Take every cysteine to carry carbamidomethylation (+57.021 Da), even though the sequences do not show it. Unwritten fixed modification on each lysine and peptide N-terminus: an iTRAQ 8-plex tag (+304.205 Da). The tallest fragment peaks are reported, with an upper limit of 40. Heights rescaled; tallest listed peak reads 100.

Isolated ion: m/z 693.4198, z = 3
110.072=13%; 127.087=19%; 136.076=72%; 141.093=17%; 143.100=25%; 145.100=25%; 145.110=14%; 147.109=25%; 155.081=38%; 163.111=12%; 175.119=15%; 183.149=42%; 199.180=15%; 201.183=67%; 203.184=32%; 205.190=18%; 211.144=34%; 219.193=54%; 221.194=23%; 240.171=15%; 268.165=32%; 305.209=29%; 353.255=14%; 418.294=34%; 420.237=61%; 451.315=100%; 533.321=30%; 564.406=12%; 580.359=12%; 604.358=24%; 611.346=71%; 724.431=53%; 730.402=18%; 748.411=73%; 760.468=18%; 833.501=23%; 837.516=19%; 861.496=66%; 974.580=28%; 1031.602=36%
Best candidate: DIASGLIGPLIICK (0.99)
PTMs: only the fixed ones
Chemical formula: C80[13C]14H164N22[15N]2O25S
Backbone bonds with an ion: 11 of 13
Species: Homo sapiens
Peaks accounted for: y1 = 451.315, b5 = 748.411, y2 = 611.346, b6 = 861.496, b1 = 420.237, y3 = 724.431, internal PL-CO = 183.149, internal GP = 155.081, b8 = 1031.602, internal PL = 211.144, internal IGP = 268.165, b2 = 533.321, intact tag = 305.209, b7 = 974.580, b3 = 604.358, a6 = 833.501, y4 = 837.516, internal GP-CO = 127.087, b5-H2O = 730.402

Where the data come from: Organism: Homo sapiens. Proteins were proteolysed with trypsin. Mass spectrometer: Q Exactive.